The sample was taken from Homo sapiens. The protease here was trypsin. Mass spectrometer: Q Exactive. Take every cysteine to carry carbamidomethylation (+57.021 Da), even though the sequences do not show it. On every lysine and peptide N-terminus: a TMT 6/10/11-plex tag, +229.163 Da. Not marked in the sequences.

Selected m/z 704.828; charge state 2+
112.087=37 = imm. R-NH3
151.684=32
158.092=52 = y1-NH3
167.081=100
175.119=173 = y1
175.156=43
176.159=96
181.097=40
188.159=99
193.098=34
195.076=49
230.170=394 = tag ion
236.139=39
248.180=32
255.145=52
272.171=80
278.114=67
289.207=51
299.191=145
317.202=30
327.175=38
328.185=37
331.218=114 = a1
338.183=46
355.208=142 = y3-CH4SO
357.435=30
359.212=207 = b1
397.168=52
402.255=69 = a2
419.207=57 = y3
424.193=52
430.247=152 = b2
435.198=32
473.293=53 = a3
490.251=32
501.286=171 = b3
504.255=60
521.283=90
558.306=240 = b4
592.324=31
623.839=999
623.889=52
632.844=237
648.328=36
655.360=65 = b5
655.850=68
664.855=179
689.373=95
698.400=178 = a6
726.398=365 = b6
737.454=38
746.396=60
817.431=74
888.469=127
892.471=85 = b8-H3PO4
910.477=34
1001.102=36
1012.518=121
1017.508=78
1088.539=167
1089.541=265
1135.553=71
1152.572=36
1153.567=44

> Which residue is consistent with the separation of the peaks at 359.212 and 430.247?
The distance between the peaks is 71.035, which fits the residue mass of alanine (A), 71.037.

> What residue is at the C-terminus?
That is arginine (R).

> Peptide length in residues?
It has 11 residues.

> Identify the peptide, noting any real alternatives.
EAAGPAPS[Phospho]PM[Oxidation]R
Confidence: very high, 98%

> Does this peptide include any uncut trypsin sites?
Missed cleavages: none.

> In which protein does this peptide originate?
Cell division cycle protein 20 homolog (CDC20, Q12834), residues 34 to 44.

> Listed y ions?
y1 and y3.